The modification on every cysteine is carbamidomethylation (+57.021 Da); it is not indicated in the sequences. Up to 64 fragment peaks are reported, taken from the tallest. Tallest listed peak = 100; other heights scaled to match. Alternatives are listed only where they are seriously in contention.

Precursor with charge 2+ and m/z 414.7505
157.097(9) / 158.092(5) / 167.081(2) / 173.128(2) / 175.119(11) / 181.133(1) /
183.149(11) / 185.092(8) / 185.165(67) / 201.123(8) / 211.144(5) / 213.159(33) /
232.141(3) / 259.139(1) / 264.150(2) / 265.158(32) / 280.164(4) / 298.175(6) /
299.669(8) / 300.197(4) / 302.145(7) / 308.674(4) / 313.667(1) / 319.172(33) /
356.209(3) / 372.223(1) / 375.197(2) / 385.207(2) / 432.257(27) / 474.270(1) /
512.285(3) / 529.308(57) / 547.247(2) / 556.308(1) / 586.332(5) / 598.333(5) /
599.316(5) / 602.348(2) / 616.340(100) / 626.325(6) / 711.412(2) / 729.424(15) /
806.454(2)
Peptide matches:
1. VLSPISGR (confidence 99%)
PTMs: none | Monoisotopic mass: 827.4865 Da | Share of listed intensity explained: 94% | Backbone bonds with an ion: 7 of 7 | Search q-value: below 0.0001 | Protein match: Multidrug resistance protein MexA (mexA, P52477) | Protein's organism: Pseudomonas aeruginosa
Fragment annotation:
| m/z | ion |
|---|---|
| 175.12 | y1 +R |
| 232.14 | y2 +G |
| 319.17 | y3 +S |
| 432.26 | y4 +I |
| 529.31 | y5 +P |
| 265.16 | y5^2 |
| 616.34 | y6 +S |
| 308.67 | y6^2 |
| 729.42 | y7 +L |
| 213.16 | b2 +VL |
| 158.09 | y1-NH3 |
| 302.15 | y3-NH3 |
| 512.29 | y5-NH3 |
| 598.33 | y6-H2O |
| 599.32 | y6-NH3 |
| 299.67 | y6-H2O^2 |
| 711.41 | y7-H2O |
| 356.21 | y7-H2O^2 |
| 185.17 | a2 |
| 157.10 | int SP-CO |
| 167.08 | int SP-H2O |
| 173.13 | int LS-CO |
| 183.15 | int PI-CO |
| 185.09 | int SP |
| 201.12 | int LS |
| 211.14 | int PI |
| 280.16 | int LSP-H2O |
| 298.18 | int LSP |
| 385.21 | int SPIS |

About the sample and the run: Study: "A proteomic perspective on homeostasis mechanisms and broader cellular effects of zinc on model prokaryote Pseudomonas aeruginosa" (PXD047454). Organism: Pseudomonas aeruginosa PAO1. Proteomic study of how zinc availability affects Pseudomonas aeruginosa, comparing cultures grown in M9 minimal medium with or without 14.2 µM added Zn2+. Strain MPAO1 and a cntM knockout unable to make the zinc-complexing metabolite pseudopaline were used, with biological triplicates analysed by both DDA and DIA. The digesting enzyme was trypsin. The data come from Q Exactive.